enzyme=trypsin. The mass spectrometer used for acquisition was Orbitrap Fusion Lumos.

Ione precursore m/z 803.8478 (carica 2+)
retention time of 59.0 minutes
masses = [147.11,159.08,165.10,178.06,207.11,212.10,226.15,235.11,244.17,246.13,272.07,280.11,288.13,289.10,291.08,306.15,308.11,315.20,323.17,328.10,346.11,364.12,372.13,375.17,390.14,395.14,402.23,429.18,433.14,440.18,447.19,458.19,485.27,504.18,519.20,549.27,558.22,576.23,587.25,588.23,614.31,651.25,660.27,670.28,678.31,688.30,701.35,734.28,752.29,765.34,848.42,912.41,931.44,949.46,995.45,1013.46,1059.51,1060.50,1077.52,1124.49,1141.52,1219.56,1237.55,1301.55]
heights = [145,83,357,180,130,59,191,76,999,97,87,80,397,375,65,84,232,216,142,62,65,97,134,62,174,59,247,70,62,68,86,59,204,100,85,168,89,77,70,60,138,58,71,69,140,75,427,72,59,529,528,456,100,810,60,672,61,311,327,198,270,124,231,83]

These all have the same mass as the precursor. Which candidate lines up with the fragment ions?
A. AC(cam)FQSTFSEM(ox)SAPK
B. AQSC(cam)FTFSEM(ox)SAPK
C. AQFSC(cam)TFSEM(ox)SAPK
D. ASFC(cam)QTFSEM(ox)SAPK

D = ASFC(cam)QTFSEM(ox)SAPK. b and y ions matched in the spectrum: 9 for A, 9 for B, 10 for C and 13 for D.

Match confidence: 0.99
Fragment matches: 147.11 is y1, 159.08 is b2, 207.11 is int(SF-CO), 226.15 is y2-H2O, 235.11 is int(SF), 244.17 is y2, 280.11 is int(FC(cam)-CO), 288.13 is b3-H2O, 289.10 is int(C(cam)Q), 306.15 is b3, 308.11 is int(FC(cam)), 315.20 is y3, 346.11 is int(SEM(ox)-H2O), 364.12 is int(SEM(ox)), 372.13 is int(C(cam)QT-H2O), 390.14 is int(C(cam)QT), 395.14 is int(SFC(cam)), 402.23 is y4, 485.27 is y5-CH4SO, 549.27 is y5, 576.23 is b5-H2O, 614.31 is y6-CH4SO, 678.31 is y6, 701.35 is y7-CH4SO, 765.34 is y7, 848.42 is y8-CH4SO, 912.41 is y8, 949.46 is y9-CH4SO, 995.45 is y9-H2O, 1013.46 is y9, 1077.52 is y10-CH4SO, 1124.49 is y10-NH3, 1141.52 is y10, 1237.55 is y11-CH4SO, 1301.55 is y11